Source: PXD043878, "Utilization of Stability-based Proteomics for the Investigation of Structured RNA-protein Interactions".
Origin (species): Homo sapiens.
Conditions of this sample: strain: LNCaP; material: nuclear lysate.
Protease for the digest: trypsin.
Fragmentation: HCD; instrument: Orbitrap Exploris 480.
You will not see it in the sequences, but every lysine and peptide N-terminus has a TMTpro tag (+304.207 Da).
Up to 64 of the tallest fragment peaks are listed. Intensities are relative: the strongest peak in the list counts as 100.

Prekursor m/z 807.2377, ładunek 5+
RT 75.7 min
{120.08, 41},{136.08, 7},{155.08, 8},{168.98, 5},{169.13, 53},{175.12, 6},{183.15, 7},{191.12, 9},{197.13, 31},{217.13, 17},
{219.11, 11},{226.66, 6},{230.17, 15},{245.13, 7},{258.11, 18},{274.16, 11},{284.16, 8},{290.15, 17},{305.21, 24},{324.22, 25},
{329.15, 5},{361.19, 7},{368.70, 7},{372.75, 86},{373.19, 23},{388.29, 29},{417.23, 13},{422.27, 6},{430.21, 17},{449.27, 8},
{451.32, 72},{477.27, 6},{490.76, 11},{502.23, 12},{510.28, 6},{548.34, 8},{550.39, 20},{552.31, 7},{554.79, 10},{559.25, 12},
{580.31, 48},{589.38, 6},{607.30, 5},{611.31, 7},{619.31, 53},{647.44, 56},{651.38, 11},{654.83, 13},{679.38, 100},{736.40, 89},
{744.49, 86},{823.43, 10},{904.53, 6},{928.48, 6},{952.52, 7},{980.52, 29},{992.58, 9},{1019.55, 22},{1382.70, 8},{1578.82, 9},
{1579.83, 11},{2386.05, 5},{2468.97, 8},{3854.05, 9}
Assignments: 679.38 b4, 736.40 b5, 744.49 y4, 372.75 y4(2+), 451.32 y1, 647.44 y3, 169.13 internal PV-CO, 580.31 b3, 120.08 Imm-F, 197.13 internal PV, 980.52 b7, 324.22 y3(2+), 305.21 whole tag, 373.19 internal PFQ, 550.39 y2, 258.11 internal QE, 217.13 internal PF-CO, 430.21 internal GPFQ, 290.15 internal AAF, 502.23 internal PFQE, 219.11 internal AF, 651.38 a4, 1578.82 b25-NH3(2+), 191.12 internal AF-CO, 284.16 internal PVS, 548.34 internal DK, 449.27 b2, 155.08 internal GP, 552.31 a3, 245.13 internal PF, 952.52 a7, 361.19 internal AAFA, 329.15 internal QEA
Call: GSMVGPFQEAAFALPVSGMDKPVFTDPPVK
P(correct): 0.90
Modifications: only the fixed ones
Formula: C167[13C]21H294N36[15N]6O50S2
From protein: Peptidyl-prolyl cis-trans isomerase NIMA-interacting 4 (PIN4, Q9Y237)
Species: Homo sapiens
Order taken from the database: G1-S2, P6-F7, Q8-D26